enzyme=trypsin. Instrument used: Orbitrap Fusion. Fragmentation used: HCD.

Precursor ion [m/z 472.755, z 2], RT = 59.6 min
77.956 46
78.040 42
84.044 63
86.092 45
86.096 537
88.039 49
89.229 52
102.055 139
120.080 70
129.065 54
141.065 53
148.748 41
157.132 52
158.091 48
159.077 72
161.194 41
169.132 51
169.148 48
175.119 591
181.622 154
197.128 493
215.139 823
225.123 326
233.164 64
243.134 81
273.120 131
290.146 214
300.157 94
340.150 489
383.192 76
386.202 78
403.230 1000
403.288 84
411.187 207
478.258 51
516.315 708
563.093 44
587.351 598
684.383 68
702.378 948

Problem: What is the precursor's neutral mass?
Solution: Evaluating 2 × (m/z − 1.00728) gives 943.495 Da.

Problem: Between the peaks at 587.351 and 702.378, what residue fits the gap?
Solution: The residue mass of aspartate (D) is 115.027, which matches the gap of 115.027.

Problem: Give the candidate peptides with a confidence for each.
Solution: ELDAILDR
Estimated probability: 99%

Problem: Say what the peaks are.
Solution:
y1: 175.119
y2: 290.146
y3: 403.230
y4: 516.315
y5: 587.351
y6: 702.378
b2: 243.134
y1-NH3: 158.091
y2-NH3: 273.120
y3-NH3: 386.202
b2-H2O: 225.123
b3-H2O: 340.150
b4-H2O: 411.187
a1: 102.055
a2: 215.139
internal-LDA: 300.157
imm. E-H2O: 84.044
imm. L/I: 86.096
imm. D: 88.039

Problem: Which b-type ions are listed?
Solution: b2.

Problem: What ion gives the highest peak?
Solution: The ion observed at m/z 403.230 is y3. It represents the last 3 residues (LDR), charge 1+.

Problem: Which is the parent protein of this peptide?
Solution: CYP706A6 (AXX17_At4g13850, A0A178V0L4), residues 255 to 262 (not unique: other genes encoding it, 5).

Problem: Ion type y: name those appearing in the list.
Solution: y1, y2, y3, y4, y5 and y6.